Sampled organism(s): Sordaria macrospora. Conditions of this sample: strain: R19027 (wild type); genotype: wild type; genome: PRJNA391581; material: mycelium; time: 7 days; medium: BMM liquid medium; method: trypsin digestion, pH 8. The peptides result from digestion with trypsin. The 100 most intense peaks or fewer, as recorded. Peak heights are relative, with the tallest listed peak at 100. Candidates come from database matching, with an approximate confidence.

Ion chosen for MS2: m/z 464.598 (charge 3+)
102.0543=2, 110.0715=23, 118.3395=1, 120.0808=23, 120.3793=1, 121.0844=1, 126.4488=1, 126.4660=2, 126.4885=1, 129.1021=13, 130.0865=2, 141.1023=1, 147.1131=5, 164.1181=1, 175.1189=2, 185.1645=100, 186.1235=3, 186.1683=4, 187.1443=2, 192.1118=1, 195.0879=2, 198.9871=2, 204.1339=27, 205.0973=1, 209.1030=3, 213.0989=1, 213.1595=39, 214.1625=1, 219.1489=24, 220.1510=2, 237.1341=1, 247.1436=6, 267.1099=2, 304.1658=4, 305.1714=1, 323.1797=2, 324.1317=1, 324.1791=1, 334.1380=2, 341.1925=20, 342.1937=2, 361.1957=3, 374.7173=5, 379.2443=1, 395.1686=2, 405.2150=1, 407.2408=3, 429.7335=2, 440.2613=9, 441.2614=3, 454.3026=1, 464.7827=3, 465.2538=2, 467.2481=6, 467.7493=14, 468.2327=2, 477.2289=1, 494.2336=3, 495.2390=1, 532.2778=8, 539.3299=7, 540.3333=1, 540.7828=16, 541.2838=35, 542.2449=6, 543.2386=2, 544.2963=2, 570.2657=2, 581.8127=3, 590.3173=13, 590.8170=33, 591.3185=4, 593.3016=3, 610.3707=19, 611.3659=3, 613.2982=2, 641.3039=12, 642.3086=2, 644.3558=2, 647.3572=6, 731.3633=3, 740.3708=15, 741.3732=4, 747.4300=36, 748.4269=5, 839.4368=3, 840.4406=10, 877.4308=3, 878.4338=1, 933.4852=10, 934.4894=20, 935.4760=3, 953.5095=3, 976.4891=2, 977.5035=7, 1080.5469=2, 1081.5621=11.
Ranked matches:
1) VIVFGEHAVVHGK | firm, 99%
Elemental formula: C65H102N18O16
Calculated monoisotopic mass: 1390.7721 Da
Share of listed intensity explained: 63%
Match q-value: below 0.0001
Observed mass: 1390.772 Da
Peaks accounted for:
mz,ion
102.05,Imm-E
110.07,Imm-H
120.08,Imm-F
121.08,Imm-F 13C
129.10,y1-H2O
130.09,y1-NH3
147.11,y1
185.16,a2
186.12,y2-H2O
186.17,a2 13C
195.09,internal HG
204.13,y2
205.10,internal FG
209.10,internal HA
213.16,b2
214.16,b2 13C
219.15,internal VF-CO
220.15,internal VF-CO 13C
237.13,internal VH
247.14,internal VF
267.11,internal EH
304.17,internal VFG
305.17,internal VFG 13C
323.18,y3-H2O
324.13,internal GEH
334.14,internal FGE
341.19,y3
342.19,y3 13C
395.17,internal GEHA
407.24,internal HAVV
429.73,y8-H2O++
440.26,y4
441.26,y4 13C
467.25,y9++
539.33,y5
540.33,y5 13C
540.78,y10++
590.32,y11++
610.37,y6
747.43,y7
748.43,y7 13C
933.49,y9